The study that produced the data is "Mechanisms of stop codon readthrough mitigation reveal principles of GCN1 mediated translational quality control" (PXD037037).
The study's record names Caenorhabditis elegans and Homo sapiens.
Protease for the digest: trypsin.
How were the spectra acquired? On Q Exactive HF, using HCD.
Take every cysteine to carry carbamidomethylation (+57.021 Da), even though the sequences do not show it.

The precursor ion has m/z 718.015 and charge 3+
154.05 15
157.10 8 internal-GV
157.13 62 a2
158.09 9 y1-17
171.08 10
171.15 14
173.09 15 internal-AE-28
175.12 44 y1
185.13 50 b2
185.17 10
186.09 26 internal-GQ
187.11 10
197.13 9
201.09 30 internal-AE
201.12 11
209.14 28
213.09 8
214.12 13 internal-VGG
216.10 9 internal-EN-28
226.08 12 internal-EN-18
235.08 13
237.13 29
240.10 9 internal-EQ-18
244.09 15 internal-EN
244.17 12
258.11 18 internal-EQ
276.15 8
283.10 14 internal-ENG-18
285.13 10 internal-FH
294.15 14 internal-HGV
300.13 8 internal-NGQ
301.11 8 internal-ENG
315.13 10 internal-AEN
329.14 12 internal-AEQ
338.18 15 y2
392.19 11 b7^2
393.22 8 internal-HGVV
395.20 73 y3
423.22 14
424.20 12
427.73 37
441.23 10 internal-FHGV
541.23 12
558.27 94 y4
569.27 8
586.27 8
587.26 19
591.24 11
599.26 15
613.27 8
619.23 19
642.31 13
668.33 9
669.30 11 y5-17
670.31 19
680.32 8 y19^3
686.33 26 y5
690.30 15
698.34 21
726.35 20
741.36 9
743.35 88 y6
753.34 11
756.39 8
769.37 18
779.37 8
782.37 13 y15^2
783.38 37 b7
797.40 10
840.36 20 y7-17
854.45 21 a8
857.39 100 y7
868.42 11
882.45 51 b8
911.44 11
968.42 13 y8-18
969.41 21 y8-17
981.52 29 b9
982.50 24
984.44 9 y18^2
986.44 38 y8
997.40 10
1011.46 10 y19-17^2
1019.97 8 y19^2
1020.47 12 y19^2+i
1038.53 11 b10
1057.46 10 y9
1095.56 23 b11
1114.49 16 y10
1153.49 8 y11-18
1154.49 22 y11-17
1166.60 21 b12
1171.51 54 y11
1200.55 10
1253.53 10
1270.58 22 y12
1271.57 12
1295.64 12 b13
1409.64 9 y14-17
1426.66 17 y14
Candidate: LAEQFHGVVGGAENGQYGYR (almost certain, 99%)
Formula: C95H138N28O30 | Calculated mass: 2151.0134 Da | Matched intensity: 70% | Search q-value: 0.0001 | Source protein: Alkyldihydroxyacetonephosphate synthase (ads-1, O45218) | Position in protein: 416-435 | Measured neutral mass: 2151.023 Da | Residues the ladder does not order: E3-F5